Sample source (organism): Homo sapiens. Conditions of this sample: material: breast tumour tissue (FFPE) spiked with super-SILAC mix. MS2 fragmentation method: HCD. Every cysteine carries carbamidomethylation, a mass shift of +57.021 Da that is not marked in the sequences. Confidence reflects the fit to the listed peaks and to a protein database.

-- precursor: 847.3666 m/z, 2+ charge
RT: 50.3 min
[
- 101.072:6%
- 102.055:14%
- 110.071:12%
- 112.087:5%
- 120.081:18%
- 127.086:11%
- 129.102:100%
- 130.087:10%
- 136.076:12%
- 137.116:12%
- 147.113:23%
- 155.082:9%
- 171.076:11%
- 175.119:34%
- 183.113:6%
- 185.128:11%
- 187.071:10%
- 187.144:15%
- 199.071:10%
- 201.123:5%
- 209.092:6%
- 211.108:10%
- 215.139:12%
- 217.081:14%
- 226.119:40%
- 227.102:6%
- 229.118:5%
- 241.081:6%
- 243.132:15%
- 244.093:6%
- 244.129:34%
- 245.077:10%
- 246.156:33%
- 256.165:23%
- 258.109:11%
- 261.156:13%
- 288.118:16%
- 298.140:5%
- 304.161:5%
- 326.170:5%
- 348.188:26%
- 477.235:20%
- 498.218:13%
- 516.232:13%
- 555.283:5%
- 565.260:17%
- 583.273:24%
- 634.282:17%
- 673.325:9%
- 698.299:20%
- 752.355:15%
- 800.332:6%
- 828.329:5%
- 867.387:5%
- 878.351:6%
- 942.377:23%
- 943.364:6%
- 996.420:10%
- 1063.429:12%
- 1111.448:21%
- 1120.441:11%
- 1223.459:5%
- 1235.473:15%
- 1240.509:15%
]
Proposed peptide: [Gln->pyro-Glu]-QVDKEDEDFQESNK [firm]
Modified residues: cyclisation to pyroglutamate on the N-terminus; Formula: C70H104N18O31; Monoisotopic mass: 1692.7115 Da; Error: +4.2 ppm; Share of listed intensity explained: 47%; Bond coverage: 10 of 13; Protein: Ceruloplasmin (CP, P00450); Residues: 606-619; Stretches of unproven order: Q1-V2, D3-K4, F9-Q10
Interpreted peaks:
| m/z | ion |
|---|---|
| 101.07 | immonium Q |
| 102.06 | immonium E |
| 120.08 | immonium F |
| 129.10 | y(1)-H2O |
| 130.09 | y(1)-NH3 |
| 147.11 | y(1) |
| 183.11 | a(2) |
| 211.11 | b(2) |
| 244.13 | y(2)-NH3 |
| 261.16 | y(2) |
| 298.14 | a(3) |
| 348.19 | y(3) |
| 477.24 | y(4) |
| 565.26 | b(5)-H2O |
| 583.27 | b(5) |
| 698.30 | b(6) |
| 752.36 | y(6) |
| 867.39 | y(7) |
| 942.38 | b(8) |
| 996.42 | y(8) |
| 1111.45 | y(9) |
| 1223.46 | y(10)-NH3 |
| 1240.51 | y(10) |